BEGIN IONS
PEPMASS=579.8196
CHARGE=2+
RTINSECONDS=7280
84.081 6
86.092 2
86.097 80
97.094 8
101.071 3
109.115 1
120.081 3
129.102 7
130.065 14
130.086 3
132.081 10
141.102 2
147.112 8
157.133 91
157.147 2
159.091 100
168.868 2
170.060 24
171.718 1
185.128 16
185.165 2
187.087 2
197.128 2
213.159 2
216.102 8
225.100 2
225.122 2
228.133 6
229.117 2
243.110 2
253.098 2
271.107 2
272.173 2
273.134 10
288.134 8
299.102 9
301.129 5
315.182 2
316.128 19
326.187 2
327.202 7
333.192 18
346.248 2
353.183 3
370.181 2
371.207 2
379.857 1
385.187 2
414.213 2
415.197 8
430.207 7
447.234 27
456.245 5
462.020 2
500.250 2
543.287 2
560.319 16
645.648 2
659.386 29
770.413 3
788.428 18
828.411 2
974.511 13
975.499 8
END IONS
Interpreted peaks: 147.112 y_1, 333.192 y_2, 447.234 y_3, 560.319 y_4, 659.386 y_5, 788.428 y_6, 974.511 y_7, 185.128 b_2, 371.207 b_3, 500.250 b_4, 129.102 y_1-H2O, 130.086 y_1-NH3, 315.182 y_2-H2O, 430.207 y_3-NH3, 543.287 y_4-NH3, 770.413 y_6-H2O, 157.133 a_2, 185.165 int VI-CO, 213.159 int VI, 228.133 int IN, 229.117 int EV, 273.134 int NW-CO, 288.134 int WE-CO, 301.129 int NW, 316.128 int WE, 327.202 int VIN, 414.213 int INW, 415.197 int WEV, 456.245 int EVIN, 84.081 immonium K-NH3, 86.097 immonium L/I, 159.091 immonium W
Candidates: {"AIWEVINWK": "secure, 99%"}
Modifications: none
Molecular formula: C57H83N13O13
Calculated mass: 1157.6233 Da
Matched intensity: 80%
Bonds covered: 7 of 8
Neutral mass: 1157.625 Da

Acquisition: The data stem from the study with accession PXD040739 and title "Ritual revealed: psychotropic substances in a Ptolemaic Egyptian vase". Proteomic analysis of residues from an archaeological Ptolemaic Egyptian vase, to identify the ingredients of a ritual drink, alongside ancient DNA, metabolomics and synchrotron analyses. A single pulverized vase sample was processed by two preparations: direct peptide extraction and SDS protein digestion. Experimental condition: material: archaeological vase residue (pulverized pottery); extract: SDS digest with trypsin (S-Trap). Proteolytic enzyme: trypsin. The fragmentation method was HCD, and the measurements were made on Q Exactive Plus.